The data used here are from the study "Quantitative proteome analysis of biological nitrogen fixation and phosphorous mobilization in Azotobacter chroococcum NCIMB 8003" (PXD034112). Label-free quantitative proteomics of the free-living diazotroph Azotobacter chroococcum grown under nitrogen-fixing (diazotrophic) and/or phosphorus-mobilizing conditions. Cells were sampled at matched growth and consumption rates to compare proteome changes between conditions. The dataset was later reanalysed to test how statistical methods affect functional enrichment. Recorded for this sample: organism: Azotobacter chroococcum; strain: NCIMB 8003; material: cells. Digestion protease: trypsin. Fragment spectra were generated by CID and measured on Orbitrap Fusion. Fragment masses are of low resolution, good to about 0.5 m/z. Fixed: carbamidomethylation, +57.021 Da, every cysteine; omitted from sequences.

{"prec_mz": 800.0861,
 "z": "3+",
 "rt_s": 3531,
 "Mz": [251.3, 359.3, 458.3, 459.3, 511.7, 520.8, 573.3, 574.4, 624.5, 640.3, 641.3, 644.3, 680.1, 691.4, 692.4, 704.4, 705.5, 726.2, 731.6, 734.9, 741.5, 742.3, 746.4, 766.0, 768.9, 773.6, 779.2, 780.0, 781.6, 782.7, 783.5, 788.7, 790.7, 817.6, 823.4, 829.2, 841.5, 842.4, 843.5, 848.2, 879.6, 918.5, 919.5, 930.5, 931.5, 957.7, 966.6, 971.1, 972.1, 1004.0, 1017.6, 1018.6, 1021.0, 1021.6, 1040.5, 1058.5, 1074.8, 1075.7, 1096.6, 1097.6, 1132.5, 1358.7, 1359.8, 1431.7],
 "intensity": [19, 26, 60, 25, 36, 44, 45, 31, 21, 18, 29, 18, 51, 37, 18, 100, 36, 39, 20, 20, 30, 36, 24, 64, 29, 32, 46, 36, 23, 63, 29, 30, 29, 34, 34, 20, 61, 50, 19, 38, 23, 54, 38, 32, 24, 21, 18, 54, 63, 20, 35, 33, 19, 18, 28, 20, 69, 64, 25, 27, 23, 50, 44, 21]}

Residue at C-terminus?
That is arginine (R).

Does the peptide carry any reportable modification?
The answer is no.

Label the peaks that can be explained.
359.3 is y3 +SPR, 458.3 is y4 +V, 573.3 is y5 +D, 704.4 is y6 +M, 817.6 is y7 +L, 918.5 is y8 +T, 1017.6 is y9 +V, 1358.7 is y12 +PED, 680.1 is y12²⁺, 829.2 is y15²⁺ +VKA, 879.6 is y16²⁺ +T, 1074.8 is y19²⁺ +NEF, 251.3 is b2 +HL, 641.3 is b5 +NEF, 841.5 is b7 +TV, 1040.5 is b9 +KA, 520.8 is b9²⁺, 691.4 is b12²⁺ +PED, 848.2 is b15²⁺ +VTL, 971.1 is b17²⁺ +MD, 1021.0 is b18²⁺ +V, 742.3 is b20³⁺ or b6, 459.3 is y4 M+1, 705.5 is y6 M+1, 919.5 is y8 M+1, 1359.8 is y12 M+1

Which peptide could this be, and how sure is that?
HLNEFTVKAPEDVTLMDVSPR
Assignment confidence: confident
Runners-up: none

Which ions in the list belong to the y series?
y3, y4, y5, y6, y7, y8, y9, y12, y15, y16 and y19.

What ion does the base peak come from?
It is y6 at m/z 704.4: the last 6 residues (MDVSPR), charge 1+.

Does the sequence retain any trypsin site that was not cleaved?
1 missed, following K8.

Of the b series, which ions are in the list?
b2, b5, b7, b9, b12, b15, b17 and b18.